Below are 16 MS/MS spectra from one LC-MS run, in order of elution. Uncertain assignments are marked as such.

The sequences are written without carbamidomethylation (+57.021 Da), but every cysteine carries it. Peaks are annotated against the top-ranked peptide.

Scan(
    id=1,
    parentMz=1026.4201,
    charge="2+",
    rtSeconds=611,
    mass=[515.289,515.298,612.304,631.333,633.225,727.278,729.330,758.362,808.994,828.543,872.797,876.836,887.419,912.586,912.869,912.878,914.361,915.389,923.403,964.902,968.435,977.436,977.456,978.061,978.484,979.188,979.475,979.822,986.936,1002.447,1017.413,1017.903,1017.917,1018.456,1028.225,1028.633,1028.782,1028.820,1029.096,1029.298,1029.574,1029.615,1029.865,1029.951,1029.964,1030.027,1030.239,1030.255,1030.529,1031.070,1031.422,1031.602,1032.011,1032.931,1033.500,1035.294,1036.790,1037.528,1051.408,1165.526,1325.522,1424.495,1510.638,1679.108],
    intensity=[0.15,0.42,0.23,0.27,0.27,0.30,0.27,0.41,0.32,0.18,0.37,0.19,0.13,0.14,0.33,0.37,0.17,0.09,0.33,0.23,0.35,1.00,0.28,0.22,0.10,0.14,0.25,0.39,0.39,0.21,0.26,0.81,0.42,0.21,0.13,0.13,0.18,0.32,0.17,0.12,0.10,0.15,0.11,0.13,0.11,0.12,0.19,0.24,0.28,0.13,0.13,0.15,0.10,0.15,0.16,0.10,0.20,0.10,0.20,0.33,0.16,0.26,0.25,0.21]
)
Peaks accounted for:
727.278: y6
876.836: y15 2+
515.289: b5
758.362: b7 +NE
887.419: b8 +E
1002.447: b9 +D
1325.522: y12-H3PO4
612.304: b6-NH3
977.436: precursor-H3PO4 2+
1017.413: precursor-H2O 2+
1017.903: precursor-NH3 2+
1017.917: precursor-H2O 2+ M+1
Top hit: IDASKNEEDEGHSNSS(+79.97)PR
ID confidence: 0.60
Alternative assignments: IDASKNEEDEGHS(+79.97)NSSPR (confidence 0.15); IDASKNEEDEGHSNS(+79.97)SPR (confidence 0.15)
Localization is not certain.

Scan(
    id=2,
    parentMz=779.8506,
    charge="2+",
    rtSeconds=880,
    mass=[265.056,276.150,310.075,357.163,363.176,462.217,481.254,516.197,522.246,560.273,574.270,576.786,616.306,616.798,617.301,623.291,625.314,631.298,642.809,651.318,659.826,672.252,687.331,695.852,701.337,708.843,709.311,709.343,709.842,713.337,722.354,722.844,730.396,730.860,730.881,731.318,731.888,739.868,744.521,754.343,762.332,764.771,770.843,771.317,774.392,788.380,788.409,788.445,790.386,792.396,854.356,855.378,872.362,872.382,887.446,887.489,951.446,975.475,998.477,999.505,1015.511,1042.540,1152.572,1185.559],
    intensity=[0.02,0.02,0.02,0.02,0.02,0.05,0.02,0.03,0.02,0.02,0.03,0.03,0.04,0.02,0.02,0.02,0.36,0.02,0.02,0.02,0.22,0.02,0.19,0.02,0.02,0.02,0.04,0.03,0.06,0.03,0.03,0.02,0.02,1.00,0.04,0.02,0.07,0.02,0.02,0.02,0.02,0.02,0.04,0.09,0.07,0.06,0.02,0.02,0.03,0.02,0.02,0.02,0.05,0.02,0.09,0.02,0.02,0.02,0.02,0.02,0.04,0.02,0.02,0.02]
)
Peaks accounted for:
462.217: y4
687.331: y6 +PQ
788.380: y7 +T
887.446: y8 +V
1015.511: y9 +Q
1152.572: y10 +H
576.786: y10 2+
625.314: y11 2+ +P
310.075: b3 +AAS(+79.97)
672.252: b6 +PHQ
771.317: b7 +V
872.362: b8 +T
998.477: y9-NH3
616.306: y11-H2O 2+
616.798: y11-NH3 2+
659.826: y12-H3PO4 2+
574.270: b6-H3PO4
774.392: b8-H3PO4
854.356: b8-H2O
999.505: b10-H3PO4
1185.559: b12-H3PO4
730.860: precursor-H3PO4 2+
770.843: precursor-H2O 2+
265.056: int. S(+79.97)P
363.176: int. PHQ
617.301: y11-NH3 2+ M+1
Top hit: AAS(+79.97)PHQVTPQADEK
ID confidence: 0.99
Error: +2.7 ppm
Cleavages seen: 7 of 13

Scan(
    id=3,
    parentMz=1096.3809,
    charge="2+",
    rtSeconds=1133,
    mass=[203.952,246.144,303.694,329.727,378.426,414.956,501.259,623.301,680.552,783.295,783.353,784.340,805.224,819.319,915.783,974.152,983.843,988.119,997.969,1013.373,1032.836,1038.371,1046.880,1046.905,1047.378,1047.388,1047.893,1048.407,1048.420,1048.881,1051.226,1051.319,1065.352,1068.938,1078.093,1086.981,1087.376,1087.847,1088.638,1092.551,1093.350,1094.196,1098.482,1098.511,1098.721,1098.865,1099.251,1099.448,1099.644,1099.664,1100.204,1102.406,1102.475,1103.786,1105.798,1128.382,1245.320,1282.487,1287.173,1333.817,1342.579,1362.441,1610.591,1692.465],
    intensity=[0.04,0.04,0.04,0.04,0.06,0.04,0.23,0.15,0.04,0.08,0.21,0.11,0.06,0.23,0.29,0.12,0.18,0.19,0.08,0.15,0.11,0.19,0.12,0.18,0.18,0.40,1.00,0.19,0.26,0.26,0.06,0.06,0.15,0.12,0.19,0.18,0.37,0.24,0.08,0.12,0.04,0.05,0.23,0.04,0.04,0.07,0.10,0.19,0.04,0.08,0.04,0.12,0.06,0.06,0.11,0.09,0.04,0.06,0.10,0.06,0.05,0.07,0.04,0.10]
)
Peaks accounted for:
623.301: y5
1065.352: y8 +S(+79.97)DC
501.259: b5
783.295: b7 +S(+79.97)D
1047.388: precursor-H3PO4 2+
1087.376: precursor-H2O 2+
1087.847: precursor-NH3 2+
Top hit: KGSLDS(+79.97)DNDDS(+79.97)DCPYSEK
ID confidence: 0.55

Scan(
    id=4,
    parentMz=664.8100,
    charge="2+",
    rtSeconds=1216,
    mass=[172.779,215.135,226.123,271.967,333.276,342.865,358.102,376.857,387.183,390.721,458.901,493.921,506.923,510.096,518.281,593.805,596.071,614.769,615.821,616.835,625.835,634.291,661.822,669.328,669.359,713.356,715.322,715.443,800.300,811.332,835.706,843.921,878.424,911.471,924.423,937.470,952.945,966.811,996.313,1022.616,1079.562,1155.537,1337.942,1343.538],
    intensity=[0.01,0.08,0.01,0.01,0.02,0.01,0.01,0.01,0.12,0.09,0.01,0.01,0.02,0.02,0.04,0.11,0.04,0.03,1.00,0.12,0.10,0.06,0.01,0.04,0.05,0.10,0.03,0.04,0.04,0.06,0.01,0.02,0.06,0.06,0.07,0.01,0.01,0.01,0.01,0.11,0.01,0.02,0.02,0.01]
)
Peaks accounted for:
518.281: y4
800.300: y6 +S(+79.97)D
811.332: b7
924.423: b8 +I
387.183: y3-H2O
713.356: b7-H3PO4
615.821: precursor-H3PO4 2+
Top hit: RLASTS(+79.97)DIEEK
ID confidence: 0.40
Alternative assignments: RLAS(+79.97)TSDIEEK (confidence 0.35); RLAST(+79.97)SDIEEK (confidence 0.10)
Localization is not certain.

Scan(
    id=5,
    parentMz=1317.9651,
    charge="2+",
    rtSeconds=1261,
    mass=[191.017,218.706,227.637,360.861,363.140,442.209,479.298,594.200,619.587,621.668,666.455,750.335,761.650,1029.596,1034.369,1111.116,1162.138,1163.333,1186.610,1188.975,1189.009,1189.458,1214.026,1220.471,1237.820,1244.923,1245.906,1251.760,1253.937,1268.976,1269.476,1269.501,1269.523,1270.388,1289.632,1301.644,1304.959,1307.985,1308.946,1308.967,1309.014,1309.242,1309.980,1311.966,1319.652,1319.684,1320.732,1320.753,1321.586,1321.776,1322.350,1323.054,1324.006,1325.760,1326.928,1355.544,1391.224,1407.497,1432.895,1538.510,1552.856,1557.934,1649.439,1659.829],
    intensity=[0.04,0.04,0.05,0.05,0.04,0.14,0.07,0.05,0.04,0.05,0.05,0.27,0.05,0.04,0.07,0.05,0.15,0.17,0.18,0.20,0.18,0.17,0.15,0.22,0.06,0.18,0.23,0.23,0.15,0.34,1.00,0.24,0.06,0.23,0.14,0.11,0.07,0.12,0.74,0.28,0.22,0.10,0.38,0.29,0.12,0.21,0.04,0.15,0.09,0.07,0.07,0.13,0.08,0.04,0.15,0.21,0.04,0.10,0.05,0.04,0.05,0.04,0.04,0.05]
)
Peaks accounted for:
750.335: y7
1407.497: y12
1034.369: y18 2+
1244.923: b21 2+
1268.976: precursor-H3PO4 2+
1308.967: precursor-H2O 2+
1269.476: precursor-H3PO4 2+ M+1
Top hit: ERDS(+79.97)ELSDTDS(+79.97)GCCLGQSESDK
ID confidence: 0.15
Alternative assignments: ERDSELS(+79.97)DTDS(+79.97)GCCLGQSESDK (confidence 0.10); ERDS(+79.97)ELSDTDSGCCLGQSES(+79.97)DK (confidence 0.05); ERDSELS(+79.97)DTDSGCCLGQSES(+79.97)DK (confidence 0.05)
Localization is not certain.

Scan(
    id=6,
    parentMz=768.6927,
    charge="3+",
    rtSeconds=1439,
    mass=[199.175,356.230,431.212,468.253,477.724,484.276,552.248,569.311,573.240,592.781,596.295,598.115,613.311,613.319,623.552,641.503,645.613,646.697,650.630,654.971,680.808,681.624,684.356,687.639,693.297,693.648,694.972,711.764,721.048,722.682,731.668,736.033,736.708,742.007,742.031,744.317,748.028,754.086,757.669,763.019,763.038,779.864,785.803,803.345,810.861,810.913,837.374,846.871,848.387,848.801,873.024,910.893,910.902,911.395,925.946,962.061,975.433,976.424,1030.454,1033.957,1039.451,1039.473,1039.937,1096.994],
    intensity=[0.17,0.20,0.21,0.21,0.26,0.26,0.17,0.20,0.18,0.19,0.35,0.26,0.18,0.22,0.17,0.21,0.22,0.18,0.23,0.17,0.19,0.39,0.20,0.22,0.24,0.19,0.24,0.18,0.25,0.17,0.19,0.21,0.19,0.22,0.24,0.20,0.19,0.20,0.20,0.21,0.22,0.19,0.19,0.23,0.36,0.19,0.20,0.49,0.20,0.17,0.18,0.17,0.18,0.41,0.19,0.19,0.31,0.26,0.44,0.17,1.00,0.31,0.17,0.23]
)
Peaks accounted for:
468.253: y4
975.433: y8
552.248: y9 2+ +Q
680.808: y11 2+ +EQ
810.861: y13 2+ +LM(+15.99)
910.902: y15 2+ +EA
1039.451: y17 2+ +EQ
484.276: b4
613.319: b5 +E
684.356: b6 +A
837.374: y14-H2O 2+
925.946: y16-H3PO4 2+
1030.454: y17-H2O 2+
596.295: b5-NH3
736.033: precursor-H3PO4 3+
763.019: precursor-NH3 3+
Top hit: LLEQEALM(+15.99)EQQDPKS(+79.97)PSHK
ID confidence: 0.95
Error: +2.5 ppm
Cleavages seen: 8 of 18

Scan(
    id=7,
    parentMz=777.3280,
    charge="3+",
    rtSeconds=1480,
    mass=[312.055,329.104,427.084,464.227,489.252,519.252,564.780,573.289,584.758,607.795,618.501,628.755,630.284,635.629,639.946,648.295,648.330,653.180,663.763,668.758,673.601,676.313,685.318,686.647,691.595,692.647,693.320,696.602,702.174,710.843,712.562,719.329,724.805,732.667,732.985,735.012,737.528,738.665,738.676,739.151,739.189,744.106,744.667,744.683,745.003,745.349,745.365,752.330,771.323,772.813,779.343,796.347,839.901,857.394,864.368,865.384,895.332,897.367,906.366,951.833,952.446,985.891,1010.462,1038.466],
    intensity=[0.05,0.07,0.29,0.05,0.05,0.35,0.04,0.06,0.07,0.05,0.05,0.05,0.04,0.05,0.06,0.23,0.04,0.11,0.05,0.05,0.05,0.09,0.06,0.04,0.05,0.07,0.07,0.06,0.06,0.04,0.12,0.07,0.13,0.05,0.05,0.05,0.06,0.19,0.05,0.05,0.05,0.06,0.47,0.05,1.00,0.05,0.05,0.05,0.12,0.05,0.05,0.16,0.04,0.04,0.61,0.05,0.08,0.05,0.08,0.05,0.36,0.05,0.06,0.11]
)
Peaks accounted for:
519.252: y5
648.295: y6 +E
864.368: y8 +SE
952.446: y17 2+
1038.466: y19 2+ +GD
692.647: y19 3+
312.055: b3 +SS(+79.97)G
427.084: b4 +D
653.180: b6 +PE
906.366: b16 2+
630.284: y6-H2O
329.104: b4-H3PO4
796.347: b8-H3PO4
584.758: b11-H3PO4 2+
668.758: b12-NH3 2+
724.805: b13-H2O 2+
897.367: b16-H2O 2+
744.667: precursor-H3PO4 3+
771.323: precursor-H2O 3+
745.003: precursor-H3PO4 3+ M+1
Top hit: SS(+79.97)GDPEQIKEDSLSEESADAR
ID confidence: 0.50
Alternative assignments: S(+79.97)SGDPEQIKEDSLSEESADAR (confidence 0.40)
Localization is not certain.

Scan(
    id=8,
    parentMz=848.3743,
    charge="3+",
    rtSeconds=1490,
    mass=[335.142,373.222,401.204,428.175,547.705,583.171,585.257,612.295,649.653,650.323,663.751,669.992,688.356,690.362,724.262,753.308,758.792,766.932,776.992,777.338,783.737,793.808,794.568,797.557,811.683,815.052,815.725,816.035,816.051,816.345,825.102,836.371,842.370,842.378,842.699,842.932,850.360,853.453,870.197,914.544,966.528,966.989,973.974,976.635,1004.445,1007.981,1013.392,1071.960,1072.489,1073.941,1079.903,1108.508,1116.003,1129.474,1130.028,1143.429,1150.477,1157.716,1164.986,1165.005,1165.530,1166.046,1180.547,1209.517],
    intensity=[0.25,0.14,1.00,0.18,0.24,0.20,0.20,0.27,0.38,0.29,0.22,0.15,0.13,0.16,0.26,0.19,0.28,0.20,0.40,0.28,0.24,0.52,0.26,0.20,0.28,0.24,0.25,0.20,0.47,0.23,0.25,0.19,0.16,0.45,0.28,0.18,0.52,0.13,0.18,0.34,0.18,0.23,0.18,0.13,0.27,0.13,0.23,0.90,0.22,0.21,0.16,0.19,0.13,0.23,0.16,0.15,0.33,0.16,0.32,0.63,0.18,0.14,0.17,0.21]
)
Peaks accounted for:
853.453: y7
966.528: y8 +L
1071.960: y19 2+
1129.474: y20 2+ +D
1164.986: y21 2+ +A
776.992: y21 3+
401.204: b4
612.295: b7 +PGG
1150.477: b21 2+
1116.003: y21-H3PO4 2+
842.370: precursor-H2O 3+
842.699: precursor-NH3 3+
Top hit: LTADPGGSSETS(+79.97)S(+79.97)QVLENHTKPK
ID confidence: 0.20
Alternative assignments: LTADPGGSS(+79.97)ETSS(+79.97)QVLENHTKPK (confidence 0.10); LTADPGGS(+79.97)SETSS(+79.97)QVLENHTKPK (confidence 0.10); LTADPGGSSET(+79.97)SS(+79.97)QVLENHTKPK (confidence 0.10)
Localization is not certain.

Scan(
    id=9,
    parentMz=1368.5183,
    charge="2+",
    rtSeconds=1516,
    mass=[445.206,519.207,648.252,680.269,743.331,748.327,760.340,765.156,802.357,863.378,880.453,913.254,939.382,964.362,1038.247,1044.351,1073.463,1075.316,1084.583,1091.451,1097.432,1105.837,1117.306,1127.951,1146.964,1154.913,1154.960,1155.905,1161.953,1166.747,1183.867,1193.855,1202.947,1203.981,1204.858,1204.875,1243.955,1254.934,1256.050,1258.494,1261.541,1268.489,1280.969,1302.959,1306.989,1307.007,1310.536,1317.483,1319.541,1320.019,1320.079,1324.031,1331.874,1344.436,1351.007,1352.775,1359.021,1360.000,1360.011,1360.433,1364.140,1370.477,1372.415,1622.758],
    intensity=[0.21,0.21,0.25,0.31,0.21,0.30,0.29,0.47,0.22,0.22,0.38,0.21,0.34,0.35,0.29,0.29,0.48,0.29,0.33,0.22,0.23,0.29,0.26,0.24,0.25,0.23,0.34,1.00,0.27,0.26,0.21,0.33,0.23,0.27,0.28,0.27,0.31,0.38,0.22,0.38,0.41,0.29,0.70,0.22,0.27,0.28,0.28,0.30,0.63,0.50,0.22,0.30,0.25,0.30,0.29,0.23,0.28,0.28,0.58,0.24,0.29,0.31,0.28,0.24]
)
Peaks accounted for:
760.340: b7
1258.494: b11
519.207: y6-H3PO4
648.252: y7-H3PO4
1044.351: y19-H2O 2+
1097.432: y21-H3PO4 2+
1161.953: y22-H3PO4 2+
1073.463: b10-H2O
1261.541: b12-H3PO4
802.357: b15-H3PO4 2+
1306.989: b24-H2O 2+
1319.541: precursor-H3PO4 2+
1360.000: precursor-NH3 2+
Top hit: DLSEVSETTES(+79.97)TDVKDSSEASDS(+79.97)AS
ID confidence: 0.10
Alternative assignments: DLSEVSETTES(+79.97)TDVKDSSEAS(+79.97)DSAS (confidence 0.05); DLSEVSETT(+79.97)ESTDVKDSSEASDS(+79.97)AS (confidence 0.05); DLSEVSETTES(+79.97)TDVKDSSEASDSAS(+79.97) (confidence 0.05)
Localization is not certain.

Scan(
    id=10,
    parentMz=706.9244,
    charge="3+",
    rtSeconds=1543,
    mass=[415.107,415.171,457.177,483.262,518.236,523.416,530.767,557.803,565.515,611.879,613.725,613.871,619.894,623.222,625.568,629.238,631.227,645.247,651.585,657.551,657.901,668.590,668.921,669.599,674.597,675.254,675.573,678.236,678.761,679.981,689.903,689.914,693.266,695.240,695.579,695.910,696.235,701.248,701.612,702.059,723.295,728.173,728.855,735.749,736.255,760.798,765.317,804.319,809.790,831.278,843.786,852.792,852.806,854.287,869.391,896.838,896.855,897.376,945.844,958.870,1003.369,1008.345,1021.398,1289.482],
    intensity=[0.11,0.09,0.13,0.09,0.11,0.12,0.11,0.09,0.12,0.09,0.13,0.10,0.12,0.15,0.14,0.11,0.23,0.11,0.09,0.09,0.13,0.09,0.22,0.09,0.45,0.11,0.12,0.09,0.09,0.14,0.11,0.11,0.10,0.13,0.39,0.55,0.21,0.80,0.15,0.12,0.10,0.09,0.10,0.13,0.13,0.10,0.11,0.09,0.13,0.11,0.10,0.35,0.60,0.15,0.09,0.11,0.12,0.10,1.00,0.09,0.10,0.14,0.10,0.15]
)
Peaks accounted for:
831.278: y7
678.236: y11 2+
735.749: y12 2+ +D
852.806: y14 2+ +SF
945.844: y15 2+ +W
415.171: b3 +NNW
629.238: y11-H3PO4 2+
843.786: y14-H2O 2+
896.855: y15-H3PO4 2+
701.248: precursor-NH3 3+
736.255: y12 2+ M+1
Top hit: NNWSFDHEEES(+79.97)EGDTDK
ID confidence: 0.80
Alternative assignments: NNWSFDHEEESEGDT(+79.97)DK (confidence 0.10)
Localization is not certain.

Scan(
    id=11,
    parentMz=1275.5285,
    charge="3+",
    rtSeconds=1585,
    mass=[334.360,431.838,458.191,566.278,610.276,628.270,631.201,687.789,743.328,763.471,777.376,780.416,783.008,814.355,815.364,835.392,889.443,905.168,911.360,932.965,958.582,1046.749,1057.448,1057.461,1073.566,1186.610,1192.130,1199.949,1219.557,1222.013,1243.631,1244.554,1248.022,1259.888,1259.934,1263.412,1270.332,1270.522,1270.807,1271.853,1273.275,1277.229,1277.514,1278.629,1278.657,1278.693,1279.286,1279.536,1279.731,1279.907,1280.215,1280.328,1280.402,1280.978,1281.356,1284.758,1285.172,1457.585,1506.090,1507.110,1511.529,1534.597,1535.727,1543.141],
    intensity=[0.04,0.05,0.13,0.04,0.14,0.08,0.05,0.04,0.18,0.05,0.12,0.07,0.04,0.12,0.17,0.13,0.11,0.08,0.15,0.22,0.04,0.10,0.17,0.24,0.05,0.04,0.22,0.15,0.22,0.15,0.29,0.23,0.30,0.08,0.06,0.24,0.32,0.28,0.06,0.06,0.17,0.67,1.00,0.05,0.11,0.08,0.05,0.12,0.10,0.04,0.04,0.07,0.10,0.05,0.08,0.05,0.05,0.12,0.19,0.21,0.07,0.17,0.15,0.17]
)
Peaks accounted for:
777.376: y6
1219.557: y10
610.276: y10 2+
1457.585: y24 2+
1506.090: y25 2+ +P
1534.597: y26 2+ +G
458.191: b5
814.355: b9
Top hit: EGEAAAVEGPCPSQES(+79.97)LSQEENPEPTEDERSEEK
ID confidence: 0.20
Alternative assignments: EGEAAAVEGPCPSQESLS(+79.97)QEENPEPTEDERSEEK (confidence 0.20); EGEAAAVEGPCPS(+79.97)QESLSQEENPEPTEDERSEEK (confidence 0.15)
Localization is not certain.

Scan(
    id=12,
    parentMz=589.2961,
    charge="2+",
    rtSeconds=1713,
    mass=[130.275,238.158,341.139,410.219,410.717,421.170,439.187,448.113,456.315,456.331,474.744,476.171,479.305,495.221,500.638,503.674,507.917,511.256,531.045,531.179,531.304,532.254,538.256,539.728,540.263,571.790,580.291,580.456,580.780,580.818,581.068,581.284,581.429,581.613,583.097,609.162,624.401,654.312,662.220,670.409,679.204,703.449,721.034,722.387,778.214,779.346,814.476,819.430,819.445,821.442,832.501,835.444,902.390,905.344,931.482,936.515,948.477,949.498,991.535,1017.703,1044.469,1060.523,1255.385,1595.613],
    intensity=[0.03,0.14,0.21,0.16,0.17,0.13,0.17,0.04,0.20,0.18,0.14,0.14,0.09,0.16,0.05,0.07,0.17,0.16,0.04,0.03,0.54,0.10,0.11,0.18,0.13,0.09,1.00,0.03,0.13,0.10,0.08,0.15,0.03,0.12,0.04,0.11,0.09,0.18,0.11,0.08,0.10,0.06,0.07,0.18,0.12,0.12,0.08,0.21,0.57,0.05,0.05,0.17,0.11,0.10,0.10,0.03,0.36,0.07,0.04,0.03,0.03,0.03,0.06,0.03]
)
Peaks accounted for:
456.315: y4
722.387: y6 +VS(+79.97)
819.445: y7 +P
410.219: y7 2+
948.477: y8 +E
474.744: y8 2+
624.401: y6-H3PO4
341.139: b3-H2O
439.187: b4-NH3
538.256: b5-NH3
580.291: precursor-H2O 2+
580.780: precursor-NH3 2+
581.284: precursor-NH3 2+ M+1
Top hit: QTEPVS(+79.97)PVLK
ID confidence: 0.85
Error: -1.3 ppm
Cleavages seen: 4 of 9

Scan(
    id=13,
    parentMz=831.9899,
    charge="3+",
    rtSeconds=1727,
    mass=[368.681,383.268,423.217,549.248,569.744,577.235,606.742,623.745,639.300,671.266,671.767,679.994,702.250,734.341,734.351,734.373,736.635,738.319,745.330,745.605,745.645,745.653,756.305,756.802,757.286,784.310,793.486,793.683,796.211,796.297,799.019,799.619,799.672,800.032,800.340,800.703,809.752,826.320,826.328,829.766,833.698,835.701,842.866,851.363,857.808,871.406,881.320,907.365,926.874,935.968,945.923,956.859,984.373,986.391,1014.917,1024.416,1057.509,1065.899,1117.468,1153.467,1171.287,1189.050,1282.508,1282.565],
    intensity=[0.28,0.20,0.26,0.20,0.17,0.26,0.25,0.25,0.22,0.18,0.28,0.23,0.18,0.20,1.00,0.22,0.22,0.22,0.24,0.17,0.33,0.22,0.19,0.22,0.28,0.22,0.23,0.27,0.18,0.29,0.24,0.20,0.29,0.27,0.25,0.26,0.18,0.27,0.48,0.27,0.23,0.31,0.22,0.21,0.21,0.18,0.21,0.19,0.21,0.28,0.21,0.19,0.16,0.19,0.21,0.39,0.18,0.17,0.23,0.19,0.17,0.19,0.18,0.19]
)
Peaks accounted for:
734.351: y7
1153.467: y11
577.235: y11 2+
1282.508: y12 +E
784.310: y15 2+ +GPM
984.373: b8
606.742: b10 2+ +PM
671.266: b11 2+ +E
757.286: b13 2+ +GD
1117.468: y21-NH3 2+
826.320: precursor-NH3 3+
671.767: b11 2+ M+1
Top hit: Y(+79.97)RPDSLDGPMEGDSCPTGNSMK
ID confidence: 0.65
Alternative assignments: YRPDS(+79.97)LDGPMEGDSCPTGNSMK (confidence 0.20)
Localization is not certain.

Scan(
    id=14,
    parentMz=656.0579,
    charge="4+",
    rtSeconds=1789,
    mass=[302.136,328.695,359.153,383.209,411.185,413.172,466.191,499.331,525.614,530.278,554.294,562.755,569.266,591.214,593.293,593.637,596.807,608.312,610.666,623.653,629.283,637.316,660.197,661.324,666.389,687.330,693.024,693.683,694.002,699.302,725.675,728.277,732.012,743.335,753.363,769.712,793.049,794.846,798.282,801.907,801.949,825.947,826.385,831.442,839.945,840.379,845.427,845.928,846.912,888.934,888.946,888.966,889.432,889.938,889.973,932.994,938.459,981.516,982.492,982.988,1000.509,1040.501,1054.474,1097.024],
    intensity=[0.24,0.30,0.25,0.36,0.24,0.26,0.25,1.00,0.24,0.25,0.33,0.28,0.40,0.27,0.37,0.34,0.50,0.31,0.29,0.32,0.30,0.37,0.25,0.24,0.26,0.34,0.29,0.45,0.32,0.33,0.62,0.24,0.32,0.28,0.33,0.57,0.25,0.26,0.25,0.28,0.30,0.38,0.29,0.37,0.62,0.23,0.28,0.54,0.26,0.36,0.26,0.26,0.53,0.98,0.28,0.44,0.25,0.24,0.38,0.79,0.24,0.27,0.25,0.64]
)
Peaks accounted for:
499.331: y4
753.363: y6 +SS(+79.97)
596.807: y11 2+
801.907: y15 2+
845.427: y16 2+ +S
888.934: y17 2+ +S
938.459: y18 2+ +V
1097.024: y21 2+ +DDS
793.049: y23 3+ +AL
839.945: y17-H3PO4 2+
932.994: y19-H3PO4 2+
411.185: b4-H2O
728.277: b7-H2O
302.136: int. DSV
845.928: y16 2+ M+1
889.432: y17 2+ M+1
889.938: y17 2+ M+2
Top hit: EDALDDSVSSSSVHASPLASS(+79.97)PVRK
ID confidence: 0.50
Alternative assignments: EDALDDSVSSSSVHAS(+79.97)PLASSPVRK (confidence 0.15); EDALDDSVSSSSVHASPLAS(+79.97)SPVRK (confidence 0.15)
Localization is not certain.

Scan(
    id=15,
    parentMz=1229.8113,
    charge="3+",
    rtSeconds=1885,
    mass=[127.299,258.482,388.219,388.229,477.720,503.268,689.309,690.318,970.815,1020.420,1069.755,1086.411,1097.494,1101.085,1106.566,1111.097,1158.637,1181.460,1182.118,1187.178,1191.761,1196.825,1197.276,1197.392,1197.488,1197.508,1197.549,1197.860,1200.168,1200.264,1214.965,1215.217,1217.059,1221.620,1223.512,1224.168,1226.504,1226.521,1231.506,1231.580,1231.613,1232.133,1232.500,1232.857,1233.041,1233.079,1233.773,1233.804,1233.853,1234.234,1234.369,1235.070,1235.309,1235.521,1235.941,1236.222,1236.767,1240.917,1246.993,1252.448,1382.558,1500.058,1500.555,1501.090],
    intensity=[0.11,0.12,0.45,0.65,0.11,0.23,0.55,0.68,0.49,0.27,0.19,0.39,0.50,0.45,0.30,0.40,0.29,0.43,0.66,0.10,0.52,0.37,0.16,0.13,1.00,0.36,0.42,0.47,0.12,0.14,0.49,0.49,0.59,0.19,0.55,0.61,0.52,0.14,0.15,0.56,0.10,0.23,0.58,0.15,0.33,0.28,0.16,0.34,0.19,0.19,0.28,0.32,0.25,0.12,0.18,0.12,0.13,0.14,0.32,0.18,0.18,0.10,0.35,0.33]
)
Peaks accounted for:
388.219: y4
689.309: y7 +ADD
1020.420: y10 +DTD
1235.521: y12 +SQ
1382.558: b12
1500.058: b25 2+
1500.555: b25 2+ M+1
Top hit: T(+79.97)RDDGDEEGLLTHS(+79.97)EEELEHSQDTDADDGALQ
ID confidence: 0.30
Alternative assignments: T(+79.97)RDDGDEEGLLTHSEEELEHS(+79.97)QDTDADDGALQ (confidence 0.15)
Localization is not certain.

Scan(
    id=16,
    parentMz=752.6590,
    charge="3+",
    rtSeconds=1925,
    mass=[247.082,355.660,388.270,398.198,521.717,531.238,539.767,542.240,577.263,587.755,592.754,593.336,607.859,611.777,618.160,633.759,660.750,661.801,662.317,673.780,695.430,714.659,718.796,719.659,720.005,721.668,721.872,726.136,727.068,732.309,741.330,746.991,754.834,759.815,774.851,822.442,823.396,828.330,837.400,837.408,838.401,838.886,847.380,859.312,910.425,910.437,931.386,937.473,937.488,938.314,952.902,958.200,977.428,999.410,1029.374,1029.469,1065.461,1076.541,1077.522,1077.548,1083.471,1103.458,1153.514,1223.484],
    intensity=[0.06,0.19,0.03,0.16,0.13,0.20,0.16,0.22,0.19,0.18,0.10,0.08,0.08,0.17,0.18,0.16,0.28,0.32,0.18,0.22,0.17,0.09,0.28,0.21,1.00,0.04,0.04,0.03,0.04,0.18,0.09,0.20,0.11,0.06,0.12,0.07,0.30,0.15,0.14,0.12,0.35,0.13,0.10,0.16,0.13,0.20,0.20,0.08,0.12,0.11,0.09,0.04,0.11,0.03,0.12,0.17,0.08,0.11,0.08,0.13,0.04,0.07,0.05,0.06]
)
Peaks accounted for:
593.336: y5
837.400: y7 +ED
1103.458: y9 +S(+79.97)V
587.755: y10 2+ +A
673.780: y12 2+ +GD
931.386: y17 2+
355.660: b6 2+
823.396: b7 +L
910.425: b8 +S
1153.514: b11 +GDA
577.263: b11 2+
660.750: b12 2+ +S(+79.97)
1076.541: y10-H3PO4
1065.461: b10-NH3
611.777: b12-H3PO4 2+
720.005: precursor-H3PO4 3+
746.991: precursor-NH3 3+
1077.548: y10-H3PO4 M+1
Top hit: KHEADELSGDAS(+79.97)VEDDAFIK
ID confidence: 0.90
Error: -3.5 ppm
Cleavages seen: 9 of 19

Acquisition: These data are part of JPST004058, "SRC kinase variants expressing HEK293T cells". Source organism: Homo sapiens. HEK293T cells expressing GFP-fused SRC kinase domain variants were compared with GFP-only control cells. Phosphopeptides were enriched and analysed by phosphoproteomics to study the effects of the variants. The peptides result from digestion with trypsin.